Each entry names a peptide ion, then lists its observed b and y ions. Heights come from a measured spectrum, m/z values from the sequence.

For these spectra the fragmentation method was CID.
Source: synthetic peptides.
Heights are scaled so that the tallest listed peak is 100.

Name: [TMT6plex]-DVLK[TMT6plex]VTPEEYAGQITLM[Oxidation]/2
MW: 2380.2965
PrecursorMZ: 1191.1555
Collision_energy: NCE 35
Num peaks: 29
345.197 2 b(1)
444.266 2 b(2)
493.269 2 y(4)
557.350 5 b(3)
670.913 4 b(8)++
678.349 1 y(6)
735.434 13 b(9)++
749.386 1 y(7)
816.966 13 b(10)++
852.485 20 b(11)++
880.995 11 b(12)++
912.450 2 y(8)
914.608 17 b(4)
945.025 85 b(13)++
1001.567 100 b(14)++
1013.676 27 b(5)
1041.492 1 y(9)
1052.091 57 b(15)++
1108.633 27 b(16)++
1114.724 41 b(6)
1267.588 10 y(11)
1340.819 8 b(8)
1368.635 4 y(12)
1469.862 12 b(9)
1632.925 10 b(10)
1703.962 13 b(11)
1760.984 5 b(12)
1824.961 1 y(14)
1889.042 7 b(13)

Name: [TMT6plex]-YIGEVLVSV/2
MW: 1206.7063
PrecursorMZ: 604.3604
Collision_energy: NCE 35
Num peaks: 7
205.118 30 y(2)
304.187 15 y(3)
417.271 5 y(4)
692.382 5 b(4)
791.450 30 b(5)
904.534 80 b(6)
1003.603 100 b(7)

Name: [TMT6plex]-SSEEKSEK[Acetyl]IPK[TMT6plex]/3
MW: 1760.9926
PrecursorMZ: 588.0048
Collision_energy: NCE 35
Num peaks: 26
188.642 2 y(1)++
293.710 1 y(3)++
317.202 1 b(1)
376.276 22 y(1)
378.763 1 y(4)++
395.711 3 b(5)++
404.234 2 b(2)
439.227 2 b(6)++
443.284 3 y(5)++
473.328 100 y(2)
486.800 2 y(6)++
503.748 4 b(7)++
533.277 7 b(3)
550.847 4 y(7)++
615.369 5 y(8)++
645.343 44 b(9)++
662.319 13 b(4)
679.890 8 y(9)++
693.869 8 b(10)++
723.406 2 y(10)++
756.518 5 y(4)
790.414 16 b(5)
877.446 2 b(6)
885.561 2 y(5)
972.593 2 y(6)
1006.489 2 b(7)

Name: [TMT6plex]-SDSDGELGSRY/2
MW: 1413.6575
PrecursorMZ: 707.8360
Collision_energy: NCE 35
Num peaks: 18
317.202 3 b(1)
338.182 1 y(2)
425.214 3 y(3)
432.229 32 b(2)
482.236 4 y(4)
519.261 3 b(3)
595.320 35 y(5)
617.299 44 b(10)++
634.288 99 b(4)
691.310 11 b(5)
781.384 100 y(7)
820.352 42 b(6)
896.411 3 y(8)
933.436 17 b(7)
983.443 31 y(9)
990.458 10 b(8)
1077.490 4 b(9)
1098.470 4 y(10)

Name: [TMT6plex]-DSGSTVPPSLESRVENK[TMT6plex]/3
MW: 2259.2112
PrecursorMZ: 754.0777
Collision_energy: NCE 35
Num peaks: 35
345.197 20 b(1)
376.276 10 y(1)
432.229 8 b(2)
437.769 2 y(5)++
481.285 85 y(6)++
489.251 8 b(3)
490.319 31 y(2)
545.806 2 y(7)++
576.283 13 b(4)
602.348 7 y(8)++
619.361 18 y(3)
645.864 4 y(9)++
677.330 42 b(5)
694.391 9 y(10)++
718.430 36 y(4)
742.917 100 y(11)++
771.902 14 b(13)++
776.399 78 b(6)
792.451 10 y(12)++
821.436 5 b(14)++
842.975 14 y(13)++
873.452 2 b(7)
874.531 1 y(5)
886.491 44 y(14)++
915.002 24 y(15)++
942.979 15 b(16)++
958.518 55 y(16)++
961.563 4 y(6)
1057.536 3 b(9)
1090.605 2 y(7)
1170.620 2 b(10)
1290.721 1 y(9)
1299.663 14 b(11)
1387.774 5 y(10)
1484.827 15 y(11)

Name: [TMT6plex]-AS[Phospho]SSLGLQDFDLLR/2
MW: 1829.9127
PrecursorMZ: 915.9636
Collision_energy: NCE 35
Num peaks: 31
288.203 4 y(2)
301.207 13 b(1)
401.287 53 y(3)
468.206 10 b(2)
510.280 1 y(8)++
516.314 11 y(4)
538.790 2 y(9)++
555.238 6 b(3)
595.332 3 y(10)++
638.848 4 y(11)++
642.270 6 b(4)
663.382 100 y(5)
682.364 4 y(12)++
755.354 10 b(5)
765.864 7 y(13)++
778.409 24 y(6)
812.375 33 b(6)
906.468 23 y(7)
925.459 10 b(7)
1019.552 13 y(8)
1053.518 14 b(8)
1076.573 52 y(9)
1168.545 40 b(9)
1189.658 23 y(10)
1276.690 16 y(11)
1315.613 7 b(10)
1363.722 36 y(12)
1430.640 22 b(11)
1530.720 4 y(13)
1543.724 3 b(12)
1656.808 10 b(13)

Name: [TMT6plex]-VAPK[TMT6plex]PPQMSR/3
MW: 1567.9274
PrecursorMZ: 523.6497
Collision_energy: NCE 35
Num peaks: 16
175.119 6 y(1)
262.151 1 y(2)
329.239 11 b(1)
358.181 2 y(6)++
393.191 1 y(3)
400.276 9 b(2)
427.797 49 b(4)++
476.323 3 b(5)++
497.328 100 b(3)
585.337 27 y(8)++
588.879 16 b(7)++
618.303 3 y(5)
620.855 22 y(9)++
654.399 11 b(8)++
697.915 22 b(9)++
715.356 11 y(6)